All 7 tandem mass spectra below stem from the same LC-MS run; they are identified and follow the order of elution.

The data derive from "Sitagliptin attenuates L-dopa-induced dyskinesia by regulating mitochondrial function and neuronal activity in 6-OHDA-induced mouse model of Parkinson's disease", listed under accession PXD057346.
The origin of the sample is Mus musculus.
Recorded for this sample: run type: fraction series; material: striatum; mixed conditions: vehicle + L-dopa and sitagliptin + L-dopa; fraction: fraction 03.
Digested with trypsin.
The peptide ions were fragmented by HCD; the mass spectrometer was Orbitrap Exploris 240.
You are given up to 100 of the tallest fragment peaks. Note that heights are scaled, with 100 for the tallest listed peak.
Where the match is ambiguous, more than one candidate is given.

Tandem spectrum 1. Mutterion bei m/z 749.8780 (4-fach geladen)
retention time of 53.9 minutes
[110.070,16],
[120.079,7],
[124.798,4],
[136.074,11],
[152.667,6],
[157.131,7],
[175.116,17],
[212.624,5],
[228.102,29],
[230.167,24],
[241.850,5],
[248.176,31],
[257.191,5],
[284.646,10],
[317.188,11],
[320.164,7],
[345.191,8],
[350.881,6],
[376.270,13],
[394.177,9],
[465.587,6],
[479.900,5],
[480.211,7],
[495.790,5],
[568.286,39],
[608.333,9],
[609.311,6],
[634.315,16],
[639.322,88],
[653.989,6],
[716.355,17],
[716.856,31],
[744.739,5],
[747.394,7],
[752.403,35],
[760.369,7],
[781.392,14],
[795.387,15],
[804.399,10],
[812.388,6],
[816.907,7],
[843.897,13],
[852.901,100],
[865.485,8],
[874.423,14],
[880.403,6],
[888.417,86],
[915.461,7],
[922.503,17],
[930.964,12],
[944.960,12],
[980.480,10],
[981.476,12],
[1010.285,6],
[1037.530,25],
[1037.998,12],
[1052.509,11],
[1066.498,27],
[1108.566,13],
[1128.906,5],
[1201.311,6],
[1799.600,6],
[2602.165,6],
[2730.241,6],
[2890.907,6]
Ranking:
* (tmt)-DTSTIGQERVDSAN(deam)ALAN(deam)GLIAGGHAAR | 0.98
Fragment assignments: H immonium 110.070; y1 175.116; whole tag 230.167; y6²⁺ 284.646; y3 317.188; y7²⁺ 320.164; b1 345.191; y6 568.286; b9²⁺ 609.311; b4 634.315; y7 639.322; b11²⁺ 716.355; b5 747.394; y8 752.403; b13²⁺ 795.387; b14-H2O²⁺ 843.897; b14²⁺ 852.901; y9 865.485; b15²⁺ 888.417; y10 922.503; b16²⁺ 944.960; b17²⁺ 980.480; y11 1037.530; b18²⁺ 1037.998; b19²⁺ 1066.498; y12 1108.566

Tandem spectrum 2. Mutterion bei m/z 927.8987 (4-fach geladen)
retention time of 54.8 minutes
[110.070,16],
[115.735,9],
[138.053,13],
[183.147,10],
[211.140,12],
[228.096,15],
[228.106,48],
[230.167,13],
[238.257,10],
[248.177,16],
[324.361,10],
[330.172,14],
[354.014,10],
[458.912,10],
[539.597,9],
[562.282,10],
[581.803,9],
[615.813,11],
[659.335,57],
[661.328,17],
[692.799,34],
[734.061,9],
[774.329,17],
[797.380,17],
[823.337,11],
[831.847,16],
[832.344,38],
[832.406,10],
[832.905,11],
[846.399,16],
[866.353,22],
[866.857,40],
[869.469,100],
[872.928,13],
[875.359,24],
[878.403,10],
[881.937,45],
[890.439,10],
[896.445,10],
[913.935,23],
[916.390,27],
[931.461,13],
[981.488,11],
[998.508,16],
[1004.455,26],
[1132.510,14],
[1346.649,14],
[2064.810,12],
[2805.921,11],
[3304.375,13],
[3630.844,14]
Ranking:
* (tmt)-SQSELDDQHDYDSVASDEDTDQEPLPSAGATR at M+1 | 0.85
Fragment assignments: H immonium 110.070; int PL-CO 183.147; int PL 211.140; whole tag 230.167; y7²⁺ 330.172; y6 562.282; y7 659.335; b4 661.328; b10²⁺ 692.799; b11²⁺ 774.329; b12-NH3²⁺ 823.337; b12²⁺ 831.847; b12²⁺ 13C 832.344; b13-H2O²⁺ 866.353; b13-H2O²⁺ 13C 866.857; y9 869.469; b13²⁺ 875.359; y10-NH3 981.488; y10 998.508; b7 1004.455; b8 1132.510; b28 3304.375

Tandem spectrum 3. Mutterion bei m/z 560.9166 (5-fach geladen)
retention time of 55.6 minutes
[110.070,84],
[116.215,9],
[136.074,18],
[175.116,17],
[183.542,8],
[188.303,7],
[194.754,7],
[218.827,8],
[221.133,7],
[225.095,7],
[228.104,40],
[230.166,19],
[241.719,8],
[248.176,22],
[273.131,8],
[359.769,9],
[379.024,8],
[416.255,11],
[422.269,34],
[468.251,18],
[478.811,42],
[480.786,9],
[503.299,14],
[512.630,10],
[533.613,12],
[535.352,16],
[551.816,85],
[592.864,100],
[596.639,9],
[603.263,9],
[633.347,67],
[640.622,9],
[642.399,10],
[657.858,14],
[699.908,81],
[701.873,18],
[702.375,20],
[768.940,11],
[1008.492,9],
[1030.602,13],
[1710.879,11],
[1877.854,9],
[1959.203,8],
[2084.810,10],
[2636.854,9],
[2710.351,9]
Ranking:
* (tmt)-AGQK(tmt)LIDVN(deam)HYAK(tmt)EEVAAR | 0.90
Fragment assignments: H immonium 110.070; Y immonium 136.074; y1 175.116; whole tag 230.166; y4 416.255; b4²⁺ 422.269; y10³⁺ 468.251; b5²⁺ 478.811; b10³⁺ 512.630; b6²⁺ 535.352; y8²⁺ 551.816; b7²⁺ 592.864; y9²⁺ 633.347; b8²⁺ 642.399; b9²⁺ 699.908; y10²⁺ 701.873; y10²⁺ 13C 702.375

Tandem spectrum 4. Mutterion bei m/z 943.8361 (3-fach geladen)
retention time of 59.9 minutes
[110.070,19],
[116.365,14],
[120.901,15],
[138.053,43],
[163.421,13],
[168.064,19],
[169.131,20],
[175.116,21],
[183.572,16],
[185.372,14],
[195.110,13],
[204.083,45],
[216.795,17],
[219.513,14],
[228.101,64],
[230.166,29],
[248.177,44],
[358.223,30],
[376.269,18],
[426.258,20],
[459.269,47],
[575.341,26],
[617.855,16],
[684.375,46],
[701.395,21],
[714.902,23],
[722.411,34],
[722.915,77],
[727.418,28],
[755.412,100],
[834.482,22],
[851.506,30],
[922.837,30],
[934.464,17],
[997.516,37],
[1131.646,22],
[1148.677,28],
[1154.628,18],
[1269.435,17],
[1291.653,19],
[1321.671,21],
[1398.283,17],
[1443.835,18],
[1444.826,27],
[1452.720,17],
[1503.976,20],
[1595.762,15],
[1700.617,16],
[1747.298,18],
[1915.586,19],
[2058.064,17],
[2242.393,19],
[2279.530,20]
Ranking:
* (tmt)-QTPQAPSGLM(ox)EPPTPVTPVVQRPR at M+1 | 0.85
Fragment assignments: y1 175.116; whole tag 230.166; b1 358.223; y7²⁺ 426.258; b2 459.269; b4 684.375; y13²⁺ 722.411; y13²⁺ 13C 722.915; a5 727.418; b5 755.412; y7-NH3 834.482; y7 851.506; y10-NH3 1131.646; y10 1148.677; b11-CH4SO 1321.671; y13 1443.835

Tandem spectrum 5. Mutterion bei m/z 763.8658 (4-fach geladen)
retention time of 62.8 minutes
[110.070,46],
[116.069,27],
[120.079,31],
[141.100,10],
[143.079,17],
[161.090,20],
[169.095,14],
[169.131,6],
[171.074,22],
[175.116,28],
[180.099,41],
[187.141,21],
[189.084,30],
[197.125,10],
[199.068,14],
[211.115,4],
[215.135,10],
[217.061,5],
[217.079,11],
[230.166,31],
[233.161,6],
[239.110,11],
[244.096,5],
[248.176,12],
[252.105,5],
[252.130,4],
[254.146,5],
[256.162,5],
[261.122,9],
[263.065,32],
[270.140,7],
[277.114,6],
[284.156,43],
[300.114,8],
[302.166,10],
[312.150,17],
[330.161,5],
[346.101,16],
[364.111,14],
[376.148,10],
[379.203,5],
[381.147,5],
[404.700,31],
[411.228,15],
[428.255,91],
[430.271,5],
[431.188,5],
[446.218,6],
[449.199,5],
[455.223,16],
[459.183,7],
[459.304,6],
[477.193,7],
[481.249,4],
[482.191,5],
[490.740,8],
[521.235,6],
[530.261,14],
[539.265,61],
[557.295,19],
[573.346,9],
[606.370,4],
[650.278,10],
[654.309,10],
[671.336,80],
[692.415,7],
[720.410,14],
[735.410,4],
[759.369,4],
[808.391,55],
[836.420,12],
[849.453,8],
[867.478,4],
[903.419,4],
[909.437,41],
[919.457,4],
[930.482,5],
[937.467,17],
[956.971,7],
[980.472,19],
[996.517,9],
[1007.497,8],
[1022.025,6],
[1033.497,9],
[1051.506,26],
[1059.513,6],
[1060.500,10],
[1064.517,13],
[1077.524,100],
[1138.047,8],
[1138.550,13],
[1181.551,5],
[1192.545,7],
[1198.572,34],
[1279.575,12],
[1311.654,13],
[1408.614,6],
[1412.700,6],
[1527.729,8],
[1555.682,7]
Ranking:
* STLM(ox)DTLFNTK(tmt)FESDPATHNEPGVR | 0.99
Fragment assignments: H immonium 110.070; F immonium 120.079; int PA-CO 141.100; a2 161.090; int PA 169.095; b2-H2O 171.074; y1 175.116; int TL-CO 187.141; b2 189.084; int TL-H2O 197.125; int DT-H2O 199.068; int TH-CO 211.115; int TL 215.135; int DT 217.079; whole tag 230.166; int TH 239.110; int HN 252.105; int PAT-H2O 252.130; int PGV 254.146; int LM(ox) 261.122; int M(ox)D 263.065; int PAT 270.140; int FE 277.114; b3-H2O 284.156; int SDP 300.114; b3 302.166; int DTL-H2O 312.150; int DTL 330.161; int M(ox)DT-H2O 346.101; int M(ox)DT 364.111; int LM(ox)D 376.148; int HNE 381.147; y7²⁺ 404.700; y4-NH3 411.228; y4 428.255; b4-H2O 431.188; y8-H2O²⁺ 446.218; b4 449.199; y8²⁺ 455.223; int TK(tmt) 459.304; int TLM(ox)D 477.193; int THNE 482.191; y9²⁺ 490.740; int PATHN 521.235; y10-H2O²⁺ 530.261; y10²⁺ 539.265; y5 557.295; int NTK(tmt) 573.346; int TK(tmt)F 606.370; int PATHNE 650.278; y6-NH3 654.309; y6 671.336; int FNTK(tmt) 720.410; int TK(tmt)FE 735.410; precursor-H2O⁴⁺ 759.369; y7 808.391; y8 909.437; y15²⁺ 956.971; y9 980.472; y16²⁺ 1007.497; y10-H2O 1059.513; y10-NH3 1060.500; y17²⁺ 1064.517; y10 1077.524; y18²⁺ 1138.047; y18²⁺ 13C 1138.550; y11 1192.545; y12 1279.575; y13 1408.614; y14 1555.682

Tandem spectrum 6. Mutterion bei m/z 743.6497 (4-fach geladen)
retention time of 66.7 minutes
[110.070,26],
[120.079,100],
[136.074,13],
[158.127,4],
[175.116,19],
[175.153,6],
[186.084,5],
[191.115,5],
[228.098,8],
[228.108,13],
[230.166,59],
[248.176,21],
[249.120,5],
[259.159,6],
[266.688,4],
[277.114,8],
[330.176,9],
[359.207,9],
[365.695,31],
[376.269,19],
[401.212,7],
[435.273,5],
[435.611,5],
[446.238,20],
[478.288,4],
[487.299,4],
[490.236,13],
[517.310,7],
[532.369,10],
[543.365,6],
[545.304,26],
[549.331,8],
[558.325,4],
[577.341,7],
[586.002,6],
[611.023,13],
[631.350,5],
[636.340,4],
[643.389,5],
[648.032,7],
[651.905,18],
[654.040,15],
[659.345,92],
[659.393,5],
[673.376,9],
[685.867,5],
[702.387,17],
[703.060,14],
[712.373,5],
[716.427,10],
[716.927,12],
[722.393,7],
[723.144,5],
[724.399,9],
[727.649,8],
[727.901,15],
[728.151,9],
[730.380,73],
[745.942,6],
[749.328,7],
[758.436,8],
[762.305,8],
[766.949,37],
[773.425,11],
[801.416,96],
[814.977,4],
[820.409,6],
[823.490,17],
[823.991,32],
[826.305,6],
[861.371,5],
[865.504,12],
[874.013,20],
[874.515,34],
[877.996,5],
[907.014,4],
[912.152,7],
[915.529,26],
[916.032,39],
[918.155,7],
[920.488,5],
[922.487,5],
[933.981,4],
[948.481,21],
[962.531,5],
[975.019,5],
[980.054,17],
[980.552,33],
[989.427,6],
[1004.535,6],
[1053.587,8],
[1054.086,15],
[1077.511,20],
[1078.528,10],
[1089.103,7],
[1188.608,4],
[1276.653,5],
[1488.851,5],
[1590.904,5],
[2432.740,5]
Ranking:
* (tmt)-ESVNAAFEM(ox)TLTEGNK(tmt)LEK(tmt)R at M+1 | 0.99
Fragment assignments: F immonium 120.079; y1 175.116; int NA 186.084; whole tag 230.166; int FE-CO 249.120; y2²⁺ 266.688; int FE 277.114; b1 359.207; b2 446.238; int EK(tmt) 487.299; a3 517.310; y2 532.369; b3 545.304; y10³⁺ 549.331; a4 631.350; y7²⁺ 651.905; b4 659.345; a5 702.387; b5-H2O 712.373; y8²⁺ 716.427; y8²⁺ 13C 716.927; b5 730.380; y9-NH3²⁺ 758.436; y9²⁺ 766.949; a6 773.425; b6 801.416; y10-NH3²⁺ 814.977; y10²⁺ 823.490; y10²⁺ 13C 823.991; y11-NH3²⁺ 865.504; y11²⁺ 874.013; y11²⁺ 13C 874.515; a7 920.488; b7 948.481

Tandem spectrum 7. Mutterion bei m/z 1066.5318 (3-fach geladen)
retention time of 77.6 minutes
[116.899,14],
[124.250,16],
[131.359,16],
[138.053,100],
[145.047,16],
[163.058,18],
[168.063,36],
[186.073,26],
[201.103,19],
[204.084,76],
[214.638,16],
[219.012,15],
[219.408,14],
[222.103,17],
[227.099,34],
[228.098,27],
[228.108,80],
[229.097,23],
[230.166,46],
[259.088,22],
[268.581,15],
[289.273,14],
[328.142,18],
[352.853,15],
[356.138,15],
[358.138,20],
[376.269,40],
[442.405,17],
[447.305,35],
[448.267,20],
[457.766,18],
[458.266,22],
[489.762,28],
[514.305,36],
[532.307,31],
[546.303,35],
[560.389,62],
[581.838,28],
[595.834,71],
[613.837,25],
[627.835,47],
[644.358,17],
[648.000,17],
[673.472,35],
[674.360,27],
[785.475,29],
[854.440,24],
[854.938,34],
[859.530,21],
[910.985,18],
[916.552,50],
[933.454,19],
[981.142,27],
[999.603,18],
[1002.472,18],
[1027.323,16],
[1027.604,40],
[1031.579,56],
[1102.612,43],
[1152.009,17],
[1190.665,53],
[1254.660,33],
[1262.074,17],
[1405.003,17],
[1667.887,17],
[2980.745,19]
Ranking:
* (tmt)-K(tmt)M(ox)DELYPMEPEEEAN(deam)GGEILAK(tmt) | 0.90
Fragment assignments: whole tag 230.166; int EPE 356.138; int PME 358.138; y1 376.269; y2 447.305; b4²⁺ 489.762; b5²⁺ 546.303; y3 560.389; b6²⁺ 627.835; y4 673.472; b3-CH4SO 785.475; y6 859.530; y7 916.552; b5-CH4SO 1027.604; y8 1031.579; y9 1102.612; b6-CH4SO 1190.665; b6 1254.660